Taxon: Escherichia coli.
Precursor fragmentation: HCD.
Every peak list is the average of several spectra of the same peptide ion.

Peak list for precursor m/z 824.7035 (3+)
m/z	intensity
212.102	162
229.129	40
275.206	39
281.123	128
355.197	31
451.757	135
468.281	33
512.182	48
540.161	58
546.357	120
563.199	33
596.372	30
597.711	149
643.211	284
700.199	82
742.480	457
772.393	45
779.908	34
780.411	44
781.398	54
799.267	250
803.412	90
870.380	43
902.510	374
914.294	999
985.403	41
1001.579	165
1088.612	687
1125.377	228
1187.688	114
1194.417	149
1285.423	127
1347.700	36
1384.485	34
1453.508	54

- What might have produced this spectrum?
  Q(-17.03)C(+57.02)MHC(+57.02)VDPNC(+57.02)VSVC(+57.02)PVSALKK
Certainty: firm, 99%

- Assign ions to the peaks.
  275.206 y2, 546.357 y5, 742.480 y7, 902.510 y8, 451.757 y8^2, 1001.579 y9, 1088.612 y10, 1187.688 y11, 1347.700 y12, 779.908 y14^2, 540.161 b4, 700.199 b5, 799.267 b6, 914.294 b7, 1125.377 b9, 563.199 b9^2, 1285.423 b10, 643.211 b10^2, 1384.485 b11, 1453.508 b12-18, 212.102 PN internal, 355.197 PVSA internal, 468.281 PVSAL internal, 596.372 PVSALK internal, 780.411 y14^2 13C